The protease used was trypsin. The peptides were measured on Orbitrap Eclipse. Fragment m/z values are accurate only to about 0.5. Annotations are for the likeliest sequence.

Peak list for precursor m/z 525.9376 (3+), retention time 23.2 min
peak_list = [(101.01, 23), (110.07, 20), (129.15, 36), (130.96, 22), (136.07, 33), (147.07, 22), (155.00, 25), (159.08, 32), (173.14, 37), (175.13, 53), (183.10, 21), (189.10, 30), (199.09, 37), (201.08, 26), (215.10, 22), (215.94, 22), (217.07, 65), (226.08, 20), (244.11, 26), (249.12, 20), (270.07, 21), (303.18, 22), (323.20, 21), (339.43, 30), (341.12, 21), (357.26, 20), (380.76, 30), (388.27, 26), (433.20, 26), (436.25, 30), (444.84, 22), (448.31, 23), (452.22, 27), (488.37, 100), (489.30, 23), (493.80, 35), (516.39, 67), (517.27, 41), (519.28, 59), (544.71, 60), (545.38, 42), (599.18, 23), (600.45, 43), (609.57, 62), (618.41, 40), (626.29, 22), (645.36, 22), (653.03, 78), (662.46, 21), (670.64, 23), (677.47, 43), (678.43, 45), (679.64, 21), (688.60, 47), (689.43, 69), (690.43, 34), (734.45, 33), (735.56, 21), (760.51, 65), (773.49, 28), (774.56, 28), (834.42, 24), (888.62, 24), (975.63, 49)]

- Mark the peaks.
  173.14 = a2, 175.13 = y1, 183.10 = b2-H2O, 201.08 = b2, 244.11 = a3, 303.18 = y2, 341.12 = b4-H2O, 380.76 = y7++, 488.37 = y9++ or b5, 519.28 = y4, 544.71 = y10++, 609.57 = y11++, 618.41 = y5, 653.03 = y12++, 688.60 = y13++, 689.43 = y6, 690.43 = y6 M+1, 760.51 = y7, 888.62 = y8, 975.63 = y9

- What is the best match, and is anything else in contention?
  EAASELSQAAVSEKR [99%]

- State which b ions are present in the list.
  b2.

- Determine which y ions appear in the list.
  y1, y2, y4, y5, y6, y7, y8, y9, y10, y11, y12 and y13.

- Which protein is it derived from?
  Nucleolar protein 56 (TGME49_247470, A0A125YGZ7), residues 452 to 466.

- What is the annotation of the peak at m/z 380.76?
  The ion y7++ accounts for m/z 380.76: the last 7 residues (AAVSEKR), charge 2+.